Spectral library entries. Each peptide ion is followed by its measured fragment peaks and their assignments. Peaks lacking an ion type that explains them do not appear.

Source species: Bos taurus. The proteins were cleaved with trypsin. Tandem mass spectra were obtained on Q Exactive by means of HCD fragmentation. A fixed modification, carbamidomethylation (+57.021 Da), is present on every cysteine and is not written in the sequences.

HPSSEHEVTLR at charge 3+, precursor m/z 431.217
157.10  125 internal-PS-CO
167.08  94 internal-PS-H2O
175.12  647 y1
185.09  113 internal-PS
235.12  435 b2
288.20  106 y2
329.14  130 b6-H2O++
338.15  328 b6++
377.71  307 y6++
385.53  113 y10+++
389.25  401 y3
401.17  95 internal-PSSE
402.67  290 b7++
425.21  270 precursor-H2O+++
485.75  206 y8++
488.32  765 y4
529.27  514 y9++
538.23  416 b5
568.79  138 y10-H2O++
577.79  994 y10++
599.35  88 y5-H2O
617.36  999 y5
667.27  106 internal-PSSEHE
754.42  282 y6
883.47  91 y7
970.50  195 y8
1057.53  210 y9
Confidence: 99%

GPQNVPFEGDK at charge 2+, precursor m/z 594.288
147.11  119 y1
155.08  116 b2
226.12  96 internal-PQ
283.14  64 b3
319.16  102 y3
340.16  49 internal-PQN
374.17  37 internal-PFE
380.16  66 b4-NH3
397.18  62 b4
448.20  100 y4
468.26  84 a5
479.22  154 b5-NH3
496.25  109 b5
546.22  98 internal-PFEGD
565.78  73 y10++
585.28  51 precursor-H2O++
674.31  51 y6-H2O
692.32  999 y6
791.39  161 y7
905.44  245 y8
1016.47  112 y9-NH3
1033.50  72 y9
Confidence: 99%